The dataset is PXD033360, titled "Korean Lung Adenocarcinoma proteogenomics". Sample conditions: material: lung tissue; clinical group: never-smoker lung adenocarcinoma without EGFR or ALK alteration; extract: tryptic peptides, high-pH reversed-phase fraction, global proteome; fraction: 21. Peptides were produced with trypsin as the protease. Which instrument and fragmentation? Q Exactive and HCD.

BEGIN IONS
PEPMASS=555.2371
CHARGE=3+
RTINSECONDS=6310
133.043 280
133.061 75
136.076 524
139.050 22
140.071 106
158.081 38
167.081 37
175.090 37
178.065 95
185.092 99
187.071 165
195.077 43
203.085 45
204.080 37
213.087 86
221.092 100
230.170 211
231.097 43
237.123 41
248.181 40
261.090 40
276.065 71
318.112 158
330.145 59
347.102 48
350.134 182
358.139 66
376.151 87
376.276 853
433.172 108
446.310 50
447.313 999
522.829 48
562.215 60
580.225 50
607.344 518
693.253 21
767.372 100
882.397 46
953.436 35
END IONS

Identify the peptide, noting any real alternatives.
ETYGEMADC[Carbamidomethyl]C[Carbamidomethyl]AK[TMT6plex]
ID confidence: confident
Could also be: none in contention

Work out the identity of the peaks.
y2: 447.313
y1: 376.276
immonium Y: 136.076
y3: 607.344
immonium C(cam): 133.043
tag ion: 230.170
YGE internal: 350.134
GE internal: 187.071
GEM internal: 318.112
b4-H2O: 433.172
YG internal: 221.092
y4: 767.372
b3-H2O: 376.151
b2-H2O: 213.087
DC[Carbamidomethyl] internal: 276.065
b5-H2O: 562.215
b5: 580.225
ADC[Carbamidomethyl] internal: 347.102
y5: 882.397
MA internal: 203.085
b2: 231.097
EM internal: 261.090
MA-CO internal: 175.090
y6: 953.436
b6-H2O: 693.253

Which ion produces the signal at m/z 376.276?
The ion observed at m/z 376.276 is y1. It represents the last residue (K), charge 1+.